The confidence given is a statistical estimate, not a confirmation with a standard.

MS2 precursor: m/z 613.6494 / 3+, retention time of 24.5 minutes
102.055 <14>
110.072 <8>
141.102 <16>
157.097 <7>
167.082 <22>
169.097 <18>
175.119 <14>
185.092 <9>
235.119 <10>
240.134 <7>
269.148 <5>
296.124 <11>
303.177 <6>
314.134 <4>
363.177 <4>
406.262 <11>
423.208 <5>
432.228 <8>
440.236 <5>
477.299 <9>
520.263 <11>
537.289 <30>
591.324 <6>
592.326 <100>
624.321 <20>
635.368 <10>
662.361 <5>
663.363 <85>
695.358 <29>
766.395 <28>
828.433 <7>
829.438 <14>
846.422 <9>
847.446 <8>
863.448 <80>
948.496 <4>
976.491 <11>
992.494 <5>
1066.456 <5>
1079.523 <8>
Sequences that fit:
* (+304.21)-TADAPSEPAASPHQR	very high, 99%
Chemical formula: C71[13C]7H124N22[15N]2O27
Precursor mass error: +1.1 ppm
Explained intensity: 97%
Bonds covered: 14 of 14
Source protein: Protein FAM171A1 (FAM171A1, Q5VUB5)
Organism: Homo sapiens
Neutral mass: 1837.926 Da
Residues the ladder does not order: none
Peak identities: 175.119 (y1), 303.177 (y2), 440.236 (y3), 537.289 (y4), 269.148 (y4^2), 624.321 (y5), 695.358 (y6), 766.395 (y7), 863.448 (y8), 432.228 (y8^2), 992.494 (y9), 1079.523 (y10), 406.262 (b1), 477.299 (b2), 592.326 (b3), 663.363 (b4), 847.446 (b6), 976.491 (b7), 423.208 (y3-NH3), 520.263 (y4-NH3), 846.422 (y8-NH3), 829.438 (b6-H2O), 635.368 (a4), 948.496 (a7), 141.102 (int AP-CO), 157.097 (int PS-CO), 167.082 (int PS-H2O), 169.097 (int AP), 185.092 (int PS), 235.119 (int PH), 240.134 (int PAA), 296.124 (int PSE-H2O), 314.134 (int PSE), 363.177 (int PHQ), 102.055 (imm E), 110.072 (imm H)

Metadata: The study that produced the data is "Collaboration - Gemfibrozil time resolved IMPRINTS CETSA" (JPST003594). Species sampled: Homo sapiens. Experimental condition: strain: PC3; fraction: 18. The protease used was trypsin. Instrument: Q Exactive, HCD.